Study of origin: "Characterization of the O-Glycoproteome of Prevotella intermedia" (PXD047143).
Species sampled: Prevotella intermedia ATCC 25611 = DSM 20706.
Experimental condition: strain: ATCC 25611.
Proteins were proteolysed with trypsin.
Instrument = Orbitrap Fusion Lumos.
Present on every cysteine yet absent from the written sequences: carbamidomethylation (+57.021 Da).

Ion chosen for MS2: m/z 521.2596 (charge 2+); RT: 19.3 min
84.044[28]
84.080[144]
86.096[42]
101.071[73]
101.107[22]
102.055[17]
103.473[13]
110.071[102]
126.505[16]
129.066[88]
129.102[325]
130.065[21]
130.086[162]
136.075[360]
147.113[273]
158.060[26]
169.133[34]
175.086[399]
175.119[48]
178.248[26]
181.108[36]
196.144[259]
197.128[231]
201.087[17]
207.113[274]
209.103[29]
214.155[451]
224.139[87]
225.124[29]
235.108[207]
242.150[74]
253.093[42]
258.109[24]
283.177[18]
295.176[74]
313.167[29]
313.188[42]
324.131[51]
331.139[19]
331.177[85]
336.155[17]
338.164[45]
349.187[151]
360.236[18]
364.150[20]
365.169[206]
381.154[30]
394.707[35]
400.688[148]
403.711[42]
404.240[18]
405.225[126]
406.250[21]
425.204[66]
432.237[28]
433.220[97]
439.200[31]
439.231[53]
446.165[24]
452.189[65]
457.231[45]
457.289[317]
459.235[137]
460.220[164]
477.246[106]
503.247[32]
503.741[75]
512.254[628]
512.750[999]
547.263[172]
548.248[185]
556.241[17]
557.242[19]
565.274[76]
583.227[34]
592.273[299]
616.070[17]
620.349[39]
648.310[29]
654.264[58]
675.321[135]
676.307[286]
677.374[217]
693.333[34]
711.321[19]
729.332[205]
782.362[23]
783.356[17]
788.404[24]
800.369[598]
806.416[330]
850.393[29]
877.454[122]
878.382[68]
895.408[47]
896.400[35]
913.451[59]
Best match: QIAHDQW[Oxidation]K, 90%
PTMs: oxidation on W7
Formula: C46H68N14O14
Theoretical neutral mass: 1040.5039 Da
Precursor neutral mass: 1040.505 Da
Fragment annotation: 84.044 is imm(Q-17); 84.080 is imm(K-17); 86.096 is imm(L/I); 101.071 is a1; 101.107 is imm(K); 110.071 is imm(H); 129.102 is y1-18; 130.086 is y1-17; 147.113 is y1; 181.108 is internal AH-28; 209.103 is internal AH; 214.155 is a2; 224.139 is b2-18; 225.124 is b2-17; 242.150 is b2; 253.093 is internal HD; 295.176 is b3-18; 313.188 is b3; 324.131 is internal AHD; 331.139 is internal QW[Oxidation]; 331.177 is y2-18; 338.164 is b6-18^2; 349.187 is y2; 365.169 is y5^2; 381.154 is internal HDQ; 400.688 is y6^2; 432.237 is b4-18; 433.220 is b4-17; 439.200 is b7-18^2; 446.165 is internal DQW[Oxidation]; 452.189 is internal AHDQ; 457.231 is y7^2; 459.235 is y3-18; 460.220 is y3-17; 477.246 is y3; 512.254 is p-18^2; 512.750 is p-17^2; 547.263 is b5-18; 548.248 is b5-17; 565.274 is b5; 583.227 is internal HDQW[Oxidation]; 592.273 is y4; 675.321 is b6-18; 676.307 is b6-17; 693.333 is b6; 711.321 is y5-18; 729.332 is y5; 782.362 is y6-18; 800.369 is y6; 878.382 is b7-17; 895.408 is b7; 913.451 is y7